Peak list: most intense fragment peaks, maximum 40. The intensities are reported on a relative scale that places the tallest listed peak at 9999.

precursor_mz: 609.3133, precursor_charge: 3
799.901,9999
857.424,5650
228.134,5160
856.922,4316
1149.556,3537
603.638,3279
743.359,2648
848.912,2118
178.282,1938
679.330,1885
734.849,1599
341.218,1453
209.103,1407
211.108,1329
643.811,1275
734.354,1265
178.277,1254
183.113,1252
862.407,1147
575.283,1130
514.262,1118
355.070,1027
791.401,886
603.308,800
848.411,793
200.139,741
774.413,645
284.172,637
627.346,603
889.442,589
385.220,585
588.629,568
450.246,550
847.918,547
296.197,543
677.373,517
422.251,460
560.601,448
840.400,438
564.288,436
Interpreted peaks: y_2 +HK (284.17); y_3 +T (385.22); y_4 +E (514.26); y_5 +I (627.35); y_7 +DF (889.44); y_9 +PY (1149.56); y_9(2+) (575.28); y_10(2+) +H (643.81); y_11(2+) +A (679.33); y_12(2+) +Q (743.36); y_13(2+) +L (799.90); y_14(2+) +N (856.92); b_2 +LN (228.13); b_3 +L (341.22); b_6 +QAH (677.37); y_12-H2O(2+) (734.35); y_12-NH3(2+) (734.85); y_14-H2O(2+) (847.92); y_14-NH3(2+) (848.41); b_2-NH3 (211.11); a_2 (200.14); prec-H2O(3+) (603.31); prec-NH3(3+) (603.64); internal AH (209.10); internal LQAH (450.25); y_14(2+) iso1 (857.42)
Match: LNLQAHPYDFIETHK, probability 99%
Modified residues: none | Molecular formula: C84H124N22O24 | Mass error: +1.2 ppm | Intensity explained: 80% | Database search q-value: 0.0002 | From protein: Protein IolH (iolH, P42418) | Precursor neutral mass: 1824.918 Da | Order not fixed by the main ion series: P7-Y8, D9-F10, H14-K15

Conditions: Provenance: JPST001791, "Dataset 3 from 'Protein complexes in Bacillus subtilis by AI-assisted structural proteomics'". Sample from Bacillus subtilis subsp. subtilis str. 168. The sample: strain: 168; material: cells, soluble proteome; treatment: in-cell crosslinking with DSSO; extract: crosslinked peptides enriched by cation exchange and size exclusion chromatography. enzyme=trypsin. Acquired on Orbitrap Fusion Lumos.